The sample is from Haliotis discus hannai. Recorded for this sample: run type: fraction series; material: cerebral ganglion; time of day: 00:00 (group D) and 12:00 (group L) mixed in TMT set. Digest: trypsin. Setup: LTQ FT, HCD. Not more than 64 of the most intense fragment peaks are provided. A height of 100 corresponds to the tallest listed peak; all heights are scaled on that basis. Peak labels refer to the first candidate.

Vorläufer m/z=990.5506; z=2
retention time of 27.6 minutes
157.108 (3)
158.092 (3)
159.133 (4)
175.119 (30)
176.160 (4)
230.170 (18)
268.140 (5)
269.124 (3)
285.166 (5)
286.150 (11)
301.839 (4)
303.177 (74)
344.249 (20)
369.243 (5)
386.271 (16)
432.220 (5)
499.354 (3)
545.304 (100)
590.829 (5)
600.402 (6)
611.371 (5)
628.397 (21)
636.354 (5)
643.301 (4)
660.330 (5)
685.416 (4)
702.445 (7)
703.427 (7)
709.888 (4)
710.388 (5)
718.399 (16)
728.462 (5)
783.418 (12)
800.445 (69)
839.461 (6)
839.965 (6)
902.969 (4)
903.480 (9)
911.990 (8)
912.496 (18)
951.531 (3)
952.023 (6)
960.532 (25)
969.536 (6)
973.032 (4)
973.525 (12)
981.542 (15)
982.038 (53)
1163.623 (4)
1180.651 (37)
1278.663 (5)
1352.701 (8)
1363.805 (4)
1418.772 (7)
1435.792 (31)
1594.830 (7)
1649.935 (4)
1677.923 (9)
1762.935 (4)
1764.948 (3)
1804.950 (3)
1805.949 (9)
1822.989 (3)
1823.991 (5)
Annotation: nothing assigned
Suggested sequence: no confident match